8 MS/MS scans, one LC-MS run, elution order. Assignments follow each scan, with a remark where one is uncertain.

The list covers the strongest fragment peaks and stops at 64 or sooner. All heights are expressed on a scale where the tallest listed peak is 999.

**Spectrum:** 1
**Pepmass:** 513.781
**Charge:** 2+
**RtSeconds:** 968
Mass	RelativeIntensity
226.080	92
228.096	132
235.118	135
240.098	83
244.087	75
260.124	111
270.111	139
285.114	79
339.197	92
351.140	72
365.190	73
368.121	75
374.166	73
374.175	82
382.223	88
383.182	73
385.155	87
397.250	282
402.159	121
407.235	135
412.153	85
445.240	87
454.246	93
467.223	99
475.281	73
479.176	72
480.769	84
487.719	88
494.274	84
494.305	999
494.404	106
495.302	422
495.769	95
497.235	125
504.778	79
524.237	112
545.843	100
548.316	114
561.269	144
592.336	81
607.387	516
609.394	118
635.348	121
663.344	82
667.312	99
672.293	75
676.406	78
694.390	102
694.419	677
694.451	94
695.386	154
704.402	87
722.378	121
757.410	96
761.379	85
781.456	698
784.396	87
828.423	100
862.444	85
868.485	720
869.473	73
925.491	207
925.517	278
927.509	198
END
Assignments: 397.25 is y3 | 494.31 is y4 | 607.39 is y5 | 694.42 is y6 | 781.46 is y7 | 868.49 is y8 | 925.52 is y9 | 676.41 is y6-H2O | 339.20 is y6-NH3 2+ | 382.22 is y7-H2O 2+ | 454.25 is y9-H2O 2+ | 228.10 is b3-H2O | 402.16 is b5-H2O | 862.44 is b9-H2O | 504.78 is precursor-H2O 2+ | 235.12 is int. PH
Candidate: TGSSSLPHLK, 99%
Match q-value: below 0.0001 | Measured neutral mass: 1025.547 Da | Order not fixed by the main ion series: H8-K10

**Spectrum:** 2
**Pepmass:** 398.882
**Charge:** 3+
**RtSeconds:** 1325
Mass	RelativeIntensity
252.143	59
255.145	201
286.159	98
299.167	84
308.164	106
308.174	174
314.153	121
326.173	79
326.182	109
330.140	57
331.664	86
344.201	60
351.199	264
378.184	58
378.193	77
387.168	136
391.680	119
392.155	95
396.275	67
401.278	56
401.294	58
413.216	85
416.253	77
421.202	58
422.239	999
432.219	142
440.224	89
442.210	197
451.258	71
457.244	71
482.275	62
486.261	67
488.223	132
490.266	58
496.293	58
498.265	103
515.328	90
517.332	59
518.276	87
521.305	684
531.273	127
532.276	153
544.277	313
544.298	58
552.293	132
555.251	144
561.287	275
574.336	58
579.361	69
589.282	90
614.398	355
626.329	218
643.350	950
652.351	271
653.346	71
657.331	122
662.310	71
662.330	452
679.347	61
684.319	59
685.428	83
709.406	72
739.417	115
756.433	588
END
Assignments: 457.24 is y4 | 544.28 is y5 | 643.35 is y6 | 756.43 is y7 | 552.29 is b5 | 326.18 is b6 2+ | 255.15 is y2-NH3 | 440.22 is y4-NH3 | 626.33 is y6-NH3 | 739.42 is y7-NH3 | 421.20 is b4-H2O
Candidate: MLGHLVSNAPR, 90%
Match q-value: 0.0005 | Measured neutral mass: 1193.624 Da | Order not fixed by the main ion series: M1-H4, N8-R11

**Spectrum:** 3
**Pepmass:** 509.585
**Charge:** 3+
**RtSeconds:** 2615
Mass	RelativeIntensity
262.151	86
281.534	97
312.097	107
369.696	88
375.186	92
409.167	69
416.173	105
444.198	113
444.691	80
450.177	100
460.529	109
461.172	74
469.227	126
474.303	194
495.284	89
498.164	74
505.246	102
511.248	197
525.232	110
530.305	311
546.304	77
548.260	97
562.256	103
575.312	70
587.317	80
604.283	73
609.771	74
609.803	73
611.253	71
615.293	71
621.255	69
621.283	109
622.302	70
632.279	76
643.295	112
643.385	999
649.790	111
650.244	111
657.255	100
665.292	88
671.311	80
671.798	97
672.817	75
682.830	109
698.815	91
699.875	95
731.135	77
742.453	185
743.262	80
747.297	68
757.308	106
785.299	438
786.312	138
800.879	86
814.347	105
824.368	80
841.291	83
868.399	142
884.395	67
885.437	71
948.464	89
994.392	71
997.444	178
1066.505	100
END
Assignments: 530.31 is y4 | 643.39 is y5 | 742.45 is y6 | 785.30 is b6 | 997.44 is b8 | 604.28 is b10-NH3 2+ | 757.31 is a6
Candidate: MHNDTWVLLNQR, 90%
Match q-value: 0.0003 | Measured neutral mass: 1525.733 Da | Order not fixed by the main ion series: M1-W6, L9-R12

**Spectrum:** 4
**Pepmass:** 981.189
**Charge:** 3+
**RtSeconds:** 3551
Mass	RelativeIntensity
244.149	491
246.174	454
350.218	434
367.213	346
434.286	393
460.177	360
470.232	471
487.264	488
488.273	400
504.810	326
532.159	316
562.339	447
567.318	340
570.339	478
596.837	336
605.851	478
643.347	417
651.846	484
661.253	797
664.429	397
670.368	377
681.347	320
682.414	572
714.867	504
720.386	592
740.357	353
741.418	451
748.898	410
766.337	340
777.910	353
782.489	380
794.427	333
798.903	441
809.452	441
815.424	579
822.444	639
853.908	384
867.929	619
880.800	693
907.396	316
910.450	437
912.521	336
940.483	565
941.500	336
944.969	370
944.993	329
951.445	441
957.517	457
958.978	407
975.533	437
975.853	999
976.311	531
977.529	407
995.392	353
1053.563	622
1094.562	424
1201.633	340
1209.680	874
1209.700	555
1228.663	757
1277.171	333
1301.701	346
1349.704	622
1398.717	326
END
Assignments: 246.17 is y2 | 682.41 is y6 | 504.81 is y9 2+ | 1209.70 is y11 | 720.39 is y13 2+ | 748.90 is y14 2+ | 944.99 is y18 2+ | 880.80 is y25 3+ | 487.26 is b5 | 940.48 is b9 | 1053.56 is b10 | 1301.70 is b12 | 910.45 is b18 2+ | 596.84 is y11-NH3 2+ | 470.23 is b5-NH3 | 714.87 is b14-NH3 2+ | 350.22 is int. VIH
Candidate: MIGGKPQDIIFTSGGTESNNLVIHSVVK, 90%
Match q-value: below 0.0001 | Measured neutral mass: 2940.545 Da | Order not fixed by the main ion series: M1-G3, G4-K5, P6-I9, F11-T12, S13-G14, T16-E17, N20-V22, I23-V26, V27-K28

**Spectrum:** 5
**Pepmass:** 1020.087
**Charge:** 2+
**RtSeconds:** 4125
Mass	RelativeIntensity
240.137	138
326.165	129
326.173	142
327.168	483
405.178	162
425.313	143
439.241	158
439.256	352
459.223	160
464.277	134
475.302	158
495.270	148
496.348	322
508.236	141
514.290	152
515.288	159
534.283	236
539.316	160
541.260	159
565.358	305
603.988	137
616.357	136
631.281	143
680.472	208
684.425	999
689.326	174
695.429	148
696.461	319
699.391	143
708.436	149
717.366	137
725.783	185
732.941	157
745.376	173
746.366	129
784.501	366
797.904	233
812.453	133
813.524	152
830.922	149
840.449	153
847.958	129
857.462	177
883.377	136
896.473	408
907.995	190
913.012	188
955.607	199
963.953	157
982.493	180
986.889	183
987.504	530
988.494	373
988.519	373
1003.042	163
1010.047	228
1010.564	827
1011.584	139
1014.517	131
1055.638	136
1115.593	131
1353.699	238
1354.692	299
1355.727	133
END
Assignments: 987.50 is y9 | 1115.59 is y10 | 857.46 is y16 2+ | 425.31 is b4 | 496.35 is b5 | 696.46 is b7 | 1011.58 is precursor-NH3 2+
Candidate: LIVVASLIDKPTNLGGLC(cam)R, 90%
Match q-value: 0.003 | Measured neutral mass: 2038.159 Da | Order not fixed by the main ion series: L1-V3, S6-L7, I8-D9, P11-R19

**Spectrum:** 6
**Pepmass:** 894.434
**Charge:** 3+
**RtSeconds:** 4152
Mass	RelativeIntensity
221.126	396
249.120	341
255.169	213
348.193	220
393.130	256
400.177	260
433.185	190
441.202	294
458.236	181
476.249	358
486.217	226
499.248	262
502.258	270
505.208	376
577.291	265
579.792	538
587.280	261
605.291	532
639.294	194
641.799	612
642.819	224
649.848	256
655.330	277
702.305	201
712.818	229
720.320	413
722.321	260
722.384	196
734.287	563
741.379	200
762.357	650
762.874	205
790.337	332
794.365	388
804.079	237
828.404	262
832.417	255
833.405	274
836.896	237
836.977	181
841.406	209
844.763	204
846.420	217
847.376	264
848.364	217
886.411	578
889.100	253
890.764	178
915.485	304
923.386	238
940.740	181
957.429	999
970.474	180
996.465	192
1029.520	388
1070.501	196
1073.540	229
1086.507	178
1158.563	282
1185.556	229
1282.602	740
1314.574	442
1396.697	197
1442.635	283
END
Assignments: 923.39 is y7 | 762.36 is y12 2+ | 655.33 is b6 | 915.49 is b8 | 1029.52 is b9 | 1158.56 is b10 | 579.79 is b10 2+ | 1086.51 is y9-CH4SO | 1185.56 is b20-H2O 2+
Candidate: GRPLAC(cam)FLNEPYLQVDFHTEM(ox)K, 60%
Measured neutral mass: 2680.280 Da

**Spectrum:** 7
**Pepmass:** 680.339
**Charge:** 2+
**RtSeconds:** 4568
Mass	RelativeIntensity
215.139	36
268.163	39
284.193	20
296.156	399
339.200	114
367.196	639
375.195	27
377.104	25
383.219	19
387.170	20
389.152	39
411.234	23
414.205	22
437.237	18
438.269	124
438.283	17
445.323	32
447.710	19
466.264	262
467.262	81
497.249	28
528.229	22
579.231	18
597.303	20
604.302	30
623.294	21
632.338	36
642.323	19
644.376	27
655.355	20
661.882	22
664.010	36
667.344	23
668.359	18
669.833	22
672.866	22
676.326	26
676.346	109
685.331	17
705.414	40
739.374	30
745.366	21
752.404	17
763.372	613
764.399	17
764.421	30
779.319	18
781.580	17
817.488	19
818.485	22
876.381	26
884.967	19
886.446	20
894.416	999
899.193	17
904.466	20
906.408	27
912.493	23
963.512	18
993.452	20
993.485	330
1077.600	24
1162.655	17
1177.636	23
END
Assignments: 676.35 is y5 | 763.37 is y6 | 894.42 is y7 | 447.71 is y7 2+ | 993.49 is y8 | 497.25 is y8 2+ | 296.16 is b3 | 367.20 is b4 | 466.26 is b5 | 597.30 is b6 | 745.37 is y6-H2O | 268.16 is a3 | 339.20 is a4 | 438.27 is a5 | 284.19 is int. LAV
Candidate: (pyro)-QALAVMSC(cam)EVLR, 90%
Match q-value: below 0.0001 | Measured neutral mass: 1358.663 Da | Order not fixed by the main ion series: Q1-L3, C8-R12

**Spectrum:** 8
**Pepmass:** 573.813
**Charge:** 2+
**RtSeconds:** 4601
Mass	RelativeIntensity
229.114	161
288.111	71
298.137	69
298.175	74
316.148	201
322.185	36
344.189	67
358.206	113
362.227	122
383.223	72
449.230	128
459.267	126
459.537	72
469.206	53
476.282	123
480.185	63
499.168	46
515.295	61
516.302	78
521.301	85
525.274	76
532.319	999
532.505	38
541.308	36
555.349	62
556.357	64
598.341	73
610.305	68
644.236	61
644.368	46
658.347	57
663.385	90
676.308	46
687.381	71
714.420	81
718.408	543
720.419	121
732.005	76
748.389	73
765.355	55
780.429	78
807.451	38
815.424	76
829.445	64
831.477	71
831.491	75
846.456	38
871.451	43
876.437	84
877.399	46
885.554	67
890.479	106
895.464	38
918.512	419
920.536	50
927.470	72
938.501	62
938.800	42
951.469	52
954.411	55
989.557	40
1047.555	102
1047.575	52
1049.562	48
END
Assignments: 322.19 is y2 | 532.32 is y4 | 718.41 is y5 | 831.49 is y6 | 918.51 is y7 | 1047.56 is y8 | 229.11 is b2 | 316.15 is b3 | 515.30 is y4-NH3 | 298.14 is b3-H2O
Candidate: VESLWPIFR, 99%
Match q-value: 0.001 | Measured neutral mass: 1145.611 Da | Order not fixed by the main ion series: P6-I7, F8-R9

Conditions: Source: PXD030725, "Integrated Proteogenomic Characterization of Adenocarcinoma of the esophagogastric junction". Sampled organism(s): Homo sapiens. Tissue ground under liquid nitrogen, lysed, TCA precipitated, trypsin digested; phosphopeptides enriched by IMAC; nanoElute reversed-phase gradient, timsTOF Pro in PASEF mode. Sample conditions: material: esophagogastric junction tissue. Cleaved with trypsin.